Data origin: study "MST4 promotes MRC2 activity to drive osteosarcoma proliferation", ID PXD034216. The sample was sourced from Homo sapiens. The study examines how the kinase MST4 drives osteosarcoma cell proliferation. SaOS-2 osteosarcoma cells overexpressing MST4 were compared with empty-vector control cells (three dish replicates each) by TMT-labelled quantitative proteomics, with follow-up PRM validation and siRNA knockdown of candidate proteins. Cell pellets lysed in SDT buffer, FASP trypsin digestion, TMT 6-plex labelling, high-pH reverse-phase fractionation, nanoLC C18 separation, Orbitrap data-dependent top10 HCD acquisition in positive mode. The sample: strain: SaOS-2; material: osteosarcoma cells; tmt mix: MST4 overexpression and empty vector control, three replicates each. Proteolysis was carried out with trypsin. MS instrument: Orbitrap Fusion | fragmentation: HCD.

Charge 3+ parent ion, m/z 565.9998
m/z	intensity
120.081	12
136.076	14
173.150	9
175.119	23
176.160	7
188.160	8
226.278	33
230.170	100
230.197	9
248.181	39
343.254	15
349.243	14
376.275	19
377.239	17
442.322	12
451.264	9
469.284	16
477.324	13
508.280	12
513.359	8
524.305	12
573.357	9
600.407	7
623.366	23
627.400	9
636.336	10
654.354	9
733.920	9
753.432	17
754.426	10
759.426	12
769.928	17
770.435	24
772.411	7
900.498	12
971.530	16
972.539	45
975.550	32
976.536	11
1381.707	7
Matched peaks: 175.119 [y1] | 451.264 [y3] | 469.284 [y5 2+] | 343.254 [b1] | 442.322 [b2] | 573.357 [b3] | 759.426 [b5] | 623.366 [b7 2+] | 136.076 [imm. Y] | 230.170 [cleaved tag]
Best match: [TMT6plex]-LVMADK[TMT6plex]ELYR
Probability: 99%
Mods: a TMT 6/10/11-plex tag on the N-terminus and a TMT 6/10/11-plex tag on K6 | Chemical formula: C71[13C]8H132N16[15N]2O20S | Calculated mass: 1694.9795 Da | Mass error: -1.1 ppm | Share of listed intensity explained: 34% | Backbone bonds with an ion: 6 of 9 | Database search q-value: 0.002 | Taxon: Homo sapiens | Observed mass: 1694.978 Da | Order not shown by the fragments: A4-D5, K6-E7, L8-Y9